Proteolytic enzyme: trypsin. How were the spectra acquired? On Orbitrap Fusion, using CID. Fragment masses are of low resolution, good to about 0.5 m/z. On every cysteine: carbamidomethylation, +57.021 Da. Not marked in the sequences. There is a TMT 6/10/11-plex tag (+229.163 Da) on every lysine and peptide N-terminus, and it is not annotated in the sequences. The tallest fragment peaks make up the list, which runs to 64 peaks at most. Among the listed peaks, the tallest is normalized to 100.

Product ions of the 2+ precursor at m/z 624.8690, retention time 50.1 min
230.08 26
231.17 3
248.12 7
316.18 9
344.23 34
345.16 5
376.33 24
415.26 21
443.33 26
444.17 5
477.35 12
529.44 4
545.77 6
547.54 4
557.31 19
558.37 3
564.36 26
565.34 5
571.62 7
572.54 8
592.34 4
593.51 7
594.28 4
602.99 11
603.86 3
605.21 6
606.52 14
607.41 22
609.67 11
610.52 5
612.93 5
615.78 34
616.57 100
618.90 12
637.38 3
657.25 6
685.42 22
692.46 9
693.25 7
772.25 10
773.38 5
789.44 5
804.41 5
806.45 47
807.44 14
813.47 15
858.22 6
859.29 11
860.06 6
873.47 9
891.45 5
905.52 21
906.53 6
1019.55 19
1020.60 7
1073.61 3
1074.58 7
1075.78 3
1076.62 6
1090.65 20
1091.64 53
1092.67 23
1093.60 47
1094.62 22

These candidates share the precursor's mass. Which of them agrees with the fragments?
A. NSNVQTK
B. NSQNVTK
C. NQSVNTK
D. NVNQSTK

It is D, NVNQSTK. b and y ion matches: 8 for A, 6 for B, 6 for C and 12 for D.

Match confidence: 99%
Fragment annotation: 806.45 y5 | 615.78 precursor-H2O²⁺ | 344.23 b1 | 564.36 y3 | 443.33 b2 | 376.33 y1 | 685.42 b4 | 905.52 y6 | 415.26 a2 | 557.31 b3 | 807.44 y5 iso1 | 477.35 y2 | 692.46 y4 | 873.47 b6 | 316.18 a1 | 906.53 y6 iso1 | 444.17 b2 iso1 | 789.44 y5-NH3 | 565.34 y3 iso1 | 529.44 a3 | 558.37 b3 iso1